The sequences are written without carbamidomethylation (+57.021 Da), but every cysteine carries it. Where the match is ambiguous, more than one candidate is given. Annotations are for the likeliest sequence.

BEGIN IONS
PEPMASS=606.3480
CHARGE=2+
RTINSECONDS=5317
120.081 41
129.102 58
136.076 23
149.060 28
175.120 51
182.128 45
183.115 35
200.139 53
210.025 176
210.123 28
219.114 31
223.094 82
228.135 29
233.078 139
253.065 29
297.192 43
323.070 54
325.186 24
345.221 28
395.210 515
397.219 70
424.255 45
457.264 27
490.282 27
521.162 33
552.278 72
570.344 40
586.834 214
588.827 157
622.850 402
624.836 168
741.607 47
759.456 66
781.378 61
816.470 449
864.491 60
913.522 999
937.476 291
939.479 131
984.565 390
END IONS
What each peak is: 175.120 y1; 200.139 a2; 210.123 b2-H2O; 228.135 b2; 325.186 VAPG internal; 424.255 PGGIV internal; 457.264 y8^2+; 490.282 y3; 759.456 y6; 816.470 y7; 913.522 y8; 984.565 y9
Rank 1: QVAPGGIVIW[Oxidation]R
Conf.: medium, 75%
Other possibilities: -
Observed mass: 1210.681 Da

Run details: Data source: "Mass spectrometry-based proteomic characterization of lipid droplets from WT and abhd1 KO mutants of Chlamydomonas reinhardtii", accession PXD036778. Taxonomy: Chlamydomonas reinhardtii. Recorded for this sample: material: isolated lipid droplets; treatment: nitrogen starvation; genotype: abhd1-2 knockout. Protein digestion was performed with trypsin. MS/MS acquired on Q Exactive HF.